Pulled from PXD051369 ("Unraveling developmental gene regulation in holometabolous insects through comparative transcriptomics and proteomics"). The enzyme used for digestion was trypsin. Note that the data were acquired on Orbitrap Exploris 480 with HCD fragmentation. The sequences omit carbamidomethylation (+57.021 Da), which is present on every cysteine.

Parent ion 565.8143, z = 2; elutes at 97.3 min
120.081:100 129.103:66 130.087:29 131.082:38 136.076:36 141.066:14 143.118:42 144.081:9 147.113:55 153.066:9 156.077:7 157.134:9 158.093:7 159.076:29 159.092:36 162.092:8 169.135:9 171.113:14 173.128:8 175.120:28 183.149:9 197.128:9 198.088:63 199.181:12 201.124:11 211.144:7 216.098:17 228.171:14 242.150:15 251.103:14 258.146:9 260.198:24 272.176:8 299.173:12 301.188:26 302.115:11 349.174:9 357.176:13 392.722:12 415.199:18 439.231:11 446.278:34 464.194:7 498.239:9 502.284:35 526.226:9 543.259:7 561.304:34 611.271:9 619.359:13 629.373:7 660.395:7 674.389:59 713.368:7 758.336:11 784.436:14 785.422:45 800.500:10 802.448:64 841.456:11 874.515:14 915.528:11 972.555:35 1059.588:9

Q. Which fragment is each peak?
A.
147.113 → y1
260.198 → y2
446.278 → y3
561.304 → y4
674.389 → y5
802.448 → y6
915.528 → y7
972.555 → y8
1059.588 → y9
159.076 → b2
216.098 → b3
129.103 → y1-H2O
130.087 → y1-NH3
784.436 → y6-H2O
785.422 → y6-NH3
392.722 → y6-H2O 2+
141.066 → b2-H2O
198.088 → b3-H2O
439.231 → b5-H2O
131.082 → a2
143.118 → int(GL-CO)
171.113 → int(GL)
242.150 → int(LQ)
258.146 → int(SGL)
299.173 → int(GLQ)
302.115 → int(DW)
357.176 → int(QLD)
415.199 → int(LDW)
543.259 → int(QLDW)
159.092 → W immonium

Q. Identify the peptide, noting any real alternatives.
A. ASGLQLDWLK 99%

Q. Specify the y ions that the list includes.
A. y1, y2, y3, y4, y5, y6, y7, y8 and y9.